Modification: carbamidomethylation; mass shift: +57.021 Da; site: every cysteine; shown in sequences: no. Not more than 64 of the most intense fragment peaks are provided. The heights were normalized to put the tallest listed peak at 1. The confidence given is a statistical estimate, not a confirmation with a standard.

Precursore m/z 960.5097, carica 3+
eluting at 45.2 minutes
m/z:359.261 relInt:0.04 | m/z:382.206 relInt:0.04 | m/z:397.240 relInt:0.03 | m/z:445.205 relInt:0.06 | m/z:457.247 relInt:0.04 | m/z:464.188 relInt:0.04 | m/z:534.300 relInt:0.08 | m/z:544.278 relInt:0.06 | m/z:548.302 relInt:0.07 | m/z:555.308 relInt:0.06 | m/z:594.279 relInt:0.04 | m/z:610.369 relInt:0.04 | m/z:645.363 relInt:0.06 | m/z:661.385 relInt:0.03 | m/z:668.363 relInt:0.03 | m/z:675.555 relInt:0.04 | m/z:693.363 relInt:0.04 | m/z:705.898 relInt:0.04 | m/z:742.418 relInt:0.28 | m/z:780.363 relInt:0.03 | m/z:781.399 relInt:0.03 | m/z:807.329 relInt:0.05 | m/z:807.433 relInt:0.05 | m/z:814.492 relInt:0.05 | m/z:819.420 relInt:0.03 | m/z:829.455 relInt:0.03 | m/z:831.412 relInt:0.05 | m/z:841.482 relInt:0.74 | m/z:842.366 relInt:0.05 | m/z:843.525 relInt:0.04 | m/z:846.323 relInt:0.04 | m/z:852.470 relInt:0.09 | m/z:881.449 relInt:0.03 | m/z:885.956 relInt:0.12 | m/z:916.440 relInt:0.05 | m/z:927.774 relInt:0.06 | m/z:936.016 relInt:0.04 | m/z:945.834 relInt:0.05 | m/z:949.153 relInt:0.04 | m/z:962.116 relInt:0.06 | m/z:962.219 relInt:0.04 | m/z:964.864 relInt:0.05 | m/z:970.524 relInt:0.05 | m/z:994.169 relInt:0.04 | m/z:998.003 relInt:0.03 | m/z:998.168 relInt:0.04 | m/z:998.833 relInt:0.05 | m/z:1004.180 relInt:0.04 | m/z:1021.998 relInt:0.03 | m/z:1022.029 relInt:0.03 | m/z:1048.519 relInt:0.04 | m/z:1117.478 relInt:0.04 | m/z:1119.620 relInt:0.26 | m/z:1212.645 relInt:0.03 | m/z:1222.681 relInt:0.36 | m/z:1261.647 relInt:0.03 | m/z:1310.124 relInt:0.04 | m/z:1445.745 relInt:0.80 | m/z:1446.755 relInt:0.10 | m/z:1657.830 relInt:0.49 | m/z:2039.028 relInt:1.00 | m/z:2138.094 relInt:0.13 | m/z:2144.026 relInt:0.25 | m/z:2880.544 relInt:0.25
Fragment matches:
* 359.261 = y3
* 852.470 = y7
* 1119.620 = y10
* 1445.745 = y14
* 1657.830 = y16
* 885.956 = y17^2
* 2039.028 = y20
* 2138.094 = y21
* 457.247 = b4
* 544.278 = b5
* 742.418 = b7
* 841.482 = b8
* 1222.681 = b12
* 382.206 = int PGNL
* 445.205 = int PPYS
* 645.363 = int PYSVVV
* 1446.755 = y14 iso1
Assignment: VPPYSVVVPGNLPDPN(deam)GGPGLYCAVIVK
Confidence in the match: fairly confident
Other candidates: none
Mods: deamidation on N16
Formula: C133H207N31O38S
Calculated mass: 2878.4939 Da
Precursor mass error: +4.6 ppm
Explained intensity: 66%
Protein match: 2,3,4,5-tetrahydropyridine-2,6-dicarboxylate N-succinyltransferase (dapD, Q9ABE7)

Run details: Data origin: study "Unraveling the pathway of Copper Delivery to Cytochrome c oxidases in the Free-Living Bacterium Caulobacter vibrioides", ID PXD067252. Sample from Caulobacter vibrioides NA1000. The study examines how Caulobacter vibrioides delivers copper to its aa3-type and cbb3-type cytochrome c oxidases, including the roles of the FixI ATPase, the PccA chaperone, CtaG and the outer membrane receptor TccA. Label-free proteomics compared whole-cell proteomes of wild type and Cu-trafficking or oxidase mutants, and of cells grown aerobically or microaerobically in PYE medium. Conditions of this sample: strain: NA1000; material: whole cells. Protein cleavage by trypsin. The instrument used was timsTOF Pro.